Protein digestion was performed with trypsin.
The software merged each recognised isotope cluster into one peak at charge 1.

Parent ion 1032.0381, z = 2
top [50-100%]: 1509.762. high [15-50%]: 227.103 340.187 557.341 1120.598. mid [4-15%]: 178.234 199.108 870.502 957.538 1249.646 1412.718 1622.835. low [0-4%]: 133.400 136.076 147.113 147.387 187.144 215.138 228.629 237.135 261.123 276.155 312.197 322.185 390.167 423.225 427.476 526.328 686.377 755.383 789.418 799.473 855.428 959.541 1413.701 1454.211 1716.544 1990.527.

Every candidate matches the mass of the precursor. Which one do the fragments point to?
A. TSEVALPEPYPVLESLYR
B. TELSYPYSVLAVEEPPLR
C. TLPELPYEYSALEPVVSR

Answer: C

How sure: confident
Fragment assignments: 136.076 = Y immonium, 187.144 = a2, 199.108 = int. PE-CO, 215.138 = b2, 227.103 = int. PE, 261.123 = int. PY, 312.197 = b3, 340.187 = int. LPE, 390.167 = int. PYE, 423.225 = b4-H2O, 557.341 = y5, 686.377 = y6, 755.383 = y13^2, 799.473 = y7, 870.502 = y8, 957.538 = y9, 1120.598 = y10, 1249.646 = y11, 1412.718 = y12, 1509.762 = y13, 1622.835 = y14